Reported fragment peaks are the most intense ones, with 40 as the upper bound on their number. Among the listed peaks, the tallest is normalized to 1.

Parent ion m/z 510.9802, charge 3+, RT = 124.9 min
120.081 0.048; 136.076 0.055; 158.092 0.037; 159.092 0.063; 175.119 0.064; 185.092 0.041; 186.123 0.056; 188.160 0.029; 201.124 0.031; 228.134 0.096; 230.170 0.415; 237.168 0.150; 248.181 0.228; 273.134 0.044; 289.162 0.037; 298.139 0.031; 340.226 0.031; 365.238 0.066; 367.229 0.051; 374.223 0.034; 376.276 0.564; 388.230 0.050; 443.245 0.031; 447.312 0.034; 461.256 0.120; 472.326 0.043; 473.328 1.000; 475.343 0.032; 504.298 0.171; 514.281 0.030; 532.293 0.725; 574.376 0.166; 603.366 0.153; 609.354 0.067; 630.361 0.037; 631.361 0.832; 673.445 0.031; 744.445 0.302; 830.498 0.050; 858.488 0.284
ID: (+229.16)-GSSAVLNVTPK(+229.16) (confidence 99%)
Modifications: a TMT 6/10/11-plex tag on the N-terminus and a TMT 6/10/11-plex tag on K11; Elemental formula: C62[13C]8H121N15[15N]2O20; Calculated monoisotopic mass: 1529.9183 Da; Mass error: +0.3 ppm; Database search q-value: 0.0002; Source protein: DENN domain-containing protein 3 (DENND3, A2RUS2); Organism: Homo sapiens; Neutral mass: 1529.919 Da; Order not fixed by the main ion series: G1-S2
Peak annotations:
- 201.12: int(VT)
- 228.13: int(LN)
- 230.17: whole tag
- 237.17: y2++
- 374.22: b2
- 376.28: y1
- 443.25: b3-H2O
- 461.26: b3
- 473.33: y2
- 504.30: a4
- 514.28: b4-H2O
- 532.29: b4
- 574.38: y3
- 603.37: a5
- 631.36: b5
- 673.45: y4
- 744.45: b6
- 830.50: a7
- 858.49: b7

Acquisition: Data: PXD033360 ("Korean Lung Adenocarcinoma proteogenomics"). The sample was prepared from Homo sapiens. Experimental condition: material: lung tissue; clinical group: never-smoker lung adenocarcinoma without EGFR or ALK alteration; extract: tryptic peptides, high-pH reversed-phase fraction, global proteome; fraction: 10. Protein digestion was performed with trypsin. The instrument was Q Exactive, and the fragmentation method was HCD.